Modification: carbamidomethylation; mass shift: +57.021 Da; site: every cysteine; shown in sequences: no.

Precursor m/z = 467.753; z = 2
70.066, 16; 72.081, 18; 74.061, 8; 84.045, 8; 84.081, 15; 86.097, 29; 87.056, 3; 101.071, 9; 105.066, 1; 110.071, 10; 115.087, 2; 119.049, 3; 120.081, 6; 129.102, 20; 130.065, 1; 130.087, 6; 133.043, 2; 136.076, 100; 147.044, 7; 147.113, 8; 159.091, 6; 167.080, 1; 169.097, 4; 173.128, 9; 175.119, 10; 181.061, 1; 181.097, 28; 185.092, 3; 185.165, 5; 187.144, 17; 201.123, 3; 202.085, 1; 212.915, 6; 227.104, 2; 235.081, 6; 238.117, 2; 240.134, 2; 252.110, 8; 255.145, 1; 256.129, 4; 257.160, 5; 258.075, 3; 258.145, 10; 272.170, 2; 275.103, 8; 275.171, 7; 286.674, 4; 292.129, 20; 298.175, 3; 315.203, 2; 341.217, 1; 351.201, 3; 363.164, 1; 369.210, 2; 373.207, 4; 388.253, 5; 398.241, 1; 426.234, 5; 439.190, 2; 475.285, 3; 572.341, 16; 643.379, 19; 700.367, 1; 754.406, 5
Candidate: YQAPSLQK
Probability: 99%
Chemical formula: C42H67N11O13
Intensity explained: 67%
Cleavages seen: 6 of 7
Organism: Dreissena polymorpha
Neutral mass: 933.491 Da
Matched peaks:
147.113 y1
275.171 y2
388.253 y3
475.285 y4
572.341 y5
286.674 y5(2+)
643.379 y6
292.129 b2
363.164 b3
129.102 y1-H2O
130.087 y1-NH3
257.160 y2-H2O
258.145 y2-NH3
754.406 y7-NH3
275.103 b2-NH3
167.080 internal PS-H2O
169.097 internal AP
173.128 internal SL-CO
185.092 internal PS
201.123 internal SL
238.117 internal APS-H2O
256.129 internal APS
298.175 internal PSL
369.210 internal APSL
426.234 internal PSLQ
70.066 imm P
84.045 imm Q-NH3
84.081 imm K-NH3
86.097 imm L/I
101.071 imm Q
136.076 imm Y

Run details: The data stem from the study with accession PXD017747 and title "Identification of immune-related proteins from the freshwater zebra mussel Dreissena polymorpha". The biological material was derived from Dreissena polymorpha. Proteins were digested with trypsin. Instrument of acquisition: Q Exactive HF.